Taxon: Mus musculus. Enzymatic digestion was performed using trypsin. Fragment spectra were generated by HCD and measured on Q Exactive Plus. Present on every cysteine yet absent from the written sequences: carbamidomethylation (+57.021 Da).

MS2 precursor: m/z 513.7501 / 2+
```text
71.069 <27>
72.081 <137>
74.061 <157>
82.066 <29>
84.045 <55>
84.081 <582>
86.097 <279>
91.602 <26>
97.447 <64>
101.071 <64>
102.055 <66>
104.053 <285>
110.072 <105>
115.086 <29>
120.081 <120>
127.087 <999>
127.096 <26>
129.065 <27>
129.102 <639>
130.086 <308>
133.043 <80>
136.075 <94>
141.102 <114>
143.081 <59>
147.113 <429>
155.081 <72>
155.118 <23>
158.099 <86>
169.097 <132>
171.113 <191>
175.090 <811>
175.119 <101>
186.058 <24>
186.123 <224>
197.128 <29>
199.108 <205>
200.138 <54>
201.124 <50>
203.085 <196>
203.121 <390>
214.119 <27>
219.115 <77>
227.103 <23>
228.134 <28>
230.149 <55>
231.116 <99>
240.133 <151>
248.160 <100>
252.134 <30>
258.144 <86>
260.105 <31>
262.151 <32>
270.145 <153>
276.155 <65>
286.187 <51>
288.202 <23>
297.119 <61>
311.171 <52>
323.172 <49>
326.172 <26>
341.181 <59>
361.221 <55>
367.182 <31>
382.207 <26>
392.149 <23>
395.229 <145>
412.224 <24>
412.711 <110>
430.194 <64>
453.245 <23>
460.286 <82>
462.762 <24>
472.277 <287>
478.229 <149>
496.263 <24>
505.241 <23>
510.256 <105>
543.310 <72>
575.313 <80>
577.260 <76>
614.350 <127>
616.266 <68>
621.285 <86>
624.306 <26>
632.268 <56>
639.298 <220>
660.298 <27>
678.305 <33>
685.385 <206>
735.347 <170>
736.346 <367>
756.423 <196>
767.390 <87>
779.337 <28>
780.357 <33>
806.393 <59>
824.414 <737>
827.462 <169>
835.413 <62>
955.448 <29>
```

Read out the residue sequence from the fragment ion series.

The precursor is at m/z 513.7501, its charge is 2+, and its neutral mass is 1025.486 Da.

y series, C-terminal residue first, counted from water plus a proton (19.018):
y1 147.113: +128.095 = K
y2 248.160: +101.047 = T
y3 395.229: +147.069 = F
y4 510.256: +115.027 = D
y5 639.298: +129.042 = E
y6 767.390: +128.092 = K
y7 824.414: +57.024 = G
y8 955.448: +131.034 = M
What is left from the last y ion to MH+: 71.04 = A

The b ladder begins at 1.007 (a proton) and is read from the N-terminus:
b2 203.085: +202.078 = a gap (could be A + M, or D + S, or T + T, in either order)
b3 260.105: +57.020 = G
b? 632.268: +372.163 = maybe W + W
b? 779.337: +147.069 = F
Interval from the last b ion to the full peptide (MH+ less H2O): 229.15 = a gap (could be K + T, in either order)

Assigned peptide AMGKEDFTK, theoretical mass 1025.485 Da.

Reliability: 99%
Peak annotations: 175.090 is a2, 824.414 is y7, 129.102 is y1-18, 84.081 is immonium K-17, 147.113 is y1, 130.086 is y1-17, 104.053 is immonium M, 639.298 is y5, 203.085 is b2, 74.061 is immonium T, 478.229 is y8^2, 395.229 is y3, 120.081 is immonium F, 412.711 is y7^2, 510.256 is y4, 248.160 is y2, 767.390 is y6, 621.285 is y5-18, 102.055 is immonium E, 430.194 is int GKED, 632.268 is b6, 84.045 is immonium E-18, 230.149 is y2-18, 260.105 is b3, 955.448 is y8, 779.337 is b7, 505.241 is p-17^2